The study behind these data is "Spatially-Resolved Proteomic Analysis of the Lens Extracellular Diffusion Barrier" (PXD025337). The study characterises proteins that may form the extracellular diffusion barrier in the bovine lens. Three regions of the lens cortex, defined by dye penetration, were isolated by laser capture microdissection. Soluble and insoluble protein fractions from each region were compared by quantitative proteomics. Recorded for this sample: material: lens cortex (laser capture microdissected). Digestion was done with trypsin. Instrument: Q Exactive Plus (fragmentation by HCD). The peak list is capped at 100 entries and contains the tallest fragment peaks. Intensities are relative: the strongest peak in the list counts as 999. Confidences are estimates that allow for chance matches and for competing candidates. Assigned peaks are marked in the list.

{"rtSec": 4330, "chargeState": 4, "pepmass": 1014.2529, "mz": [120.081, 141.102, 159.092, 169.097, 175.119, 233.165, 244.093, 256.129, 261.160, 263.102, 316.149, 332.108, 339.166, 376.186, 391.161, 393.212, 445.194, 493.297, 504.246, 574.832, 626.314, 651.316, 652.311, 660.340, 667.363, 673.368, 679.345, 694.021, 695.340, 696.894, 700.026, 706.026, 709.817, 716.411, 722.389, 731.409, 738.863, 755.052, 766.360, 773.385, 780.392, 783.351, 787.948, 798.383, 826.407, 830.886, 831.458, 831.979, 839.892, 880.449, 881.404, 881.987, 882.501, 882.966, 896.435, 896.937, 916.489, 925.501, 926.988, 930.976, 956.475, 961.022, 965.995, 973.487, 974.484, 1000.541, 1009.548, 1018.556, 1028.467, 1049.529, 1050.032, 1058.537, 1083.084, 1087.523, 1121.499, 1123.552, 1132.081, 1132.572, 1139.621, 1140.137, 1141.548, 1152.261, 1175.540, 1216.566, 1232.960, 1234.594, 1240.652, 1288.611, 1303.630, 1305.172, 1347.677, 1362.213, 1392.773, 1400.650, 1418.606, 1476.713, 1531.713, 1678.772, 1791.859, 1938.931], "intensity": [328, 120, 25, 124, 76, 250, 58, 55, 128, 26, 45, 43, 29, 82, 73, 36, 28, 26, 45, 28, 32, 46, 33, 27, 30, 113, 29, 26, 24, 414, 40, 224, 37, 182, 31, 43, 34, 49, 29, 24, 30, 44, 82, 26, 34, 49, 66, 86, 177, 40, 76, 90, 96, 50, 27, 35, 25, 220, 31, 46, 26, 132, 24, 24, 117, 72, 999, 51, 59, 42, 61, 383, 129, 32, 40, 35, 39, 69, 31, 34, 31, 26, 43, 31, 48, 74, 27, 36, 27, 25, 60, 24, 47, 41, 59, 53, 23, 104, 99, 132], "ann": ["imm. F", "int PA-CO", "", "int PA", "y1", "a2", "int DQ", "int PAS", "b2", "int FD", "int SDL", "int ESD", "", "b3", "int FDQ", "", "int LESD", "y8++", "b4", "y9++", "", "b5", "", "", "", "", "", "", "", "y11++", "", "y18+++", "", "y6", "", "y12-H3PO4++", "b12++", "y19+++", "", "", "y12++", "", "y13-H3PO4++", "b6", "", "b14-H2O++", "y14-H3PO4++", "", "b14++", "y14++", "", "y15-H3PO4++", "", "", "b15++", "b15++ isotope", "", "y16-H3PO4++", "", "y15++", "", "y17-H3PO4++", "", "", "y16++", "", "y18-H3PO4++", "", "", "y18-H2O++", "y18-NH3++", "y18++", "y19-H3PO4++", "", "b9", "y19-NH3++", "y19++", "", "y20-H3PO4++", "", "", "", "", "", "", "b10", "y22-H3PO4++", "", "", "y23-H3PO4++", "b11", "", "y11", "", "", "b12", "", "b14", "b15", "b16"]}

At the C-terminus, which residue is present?
The residue is arginine (R).

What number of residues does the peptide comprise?
34 residues.

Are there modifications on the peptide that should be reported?
Yes, modified as follows: phosphorylation on S23.

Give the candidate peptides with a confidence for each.
1) LFDQFFGEHLLESDLFPASTSLS(ph)PFYLRPPSFLR | confident

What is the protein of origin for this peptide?
Alpha-crystallin B chain (CRYAB, P02510), residues 23 to 56.

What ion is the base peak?
You are looking at y18-H3PO4++ at m/z 1009.548, which corresponds to the last 18 residues (PASTSLSPFYLRPPSFLR), charge 2+ after loss of phosphoric acid.